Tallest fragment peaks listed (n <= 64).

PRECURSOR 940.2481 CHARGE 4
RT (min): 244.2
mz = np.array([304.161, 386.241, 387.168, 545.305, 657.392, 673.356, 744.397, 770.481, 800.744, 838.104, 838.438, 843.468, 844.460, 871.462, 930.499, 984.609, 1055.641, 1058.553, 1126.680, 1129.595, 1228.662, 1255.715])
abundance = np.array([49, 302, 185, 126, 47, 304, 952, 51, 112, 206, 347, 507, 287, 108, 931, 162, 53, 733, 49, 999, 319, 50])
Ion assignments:
304.16: y2
545.31: y4
673.36: y5
744.40: y6
843.47: y7
930.50: y8
1058.55: y9
1129.60: y10
1228.66: y11
Top hit: QMGVPVHINIEEIRKPELDAM[Oxidation]LVAQSVAQQLER (confidence 50%); QM[Oxidation]GVPVHINIEEIRKPELDAMLVAQSVAQQLER (confidence 40%)
Source protein: Small ribosomal subunit protein uS3 (rpsC, Q88QM9)
Location: 94-126
Organism: Pseudomonas putida
Apparently also in the isolation window: AYNFEEAATLLASLPAAK, charge 2, m/z 940.50; its peaks: y4 386.24, y7 657.39, y8 770.48, y10 984.61, y11 1055.64, y12 1126.68

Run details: Taxonomy: Pseudomonas putida KT2440. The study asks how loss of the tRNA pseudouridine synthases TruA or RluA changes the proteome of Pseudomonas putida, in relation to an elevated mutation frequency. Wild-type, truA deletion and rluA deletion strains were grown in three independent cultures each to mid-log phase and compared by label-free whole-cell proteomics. Experimental condition: strain: PaW85 (KT2440 isogenic); material: whole cells; genotype: wild type; medium: M9 glucose + casamino acids; time: mid-log phase. Digestion was done with trypsin. The spectra were recorded on LTQ Orbitrap XL.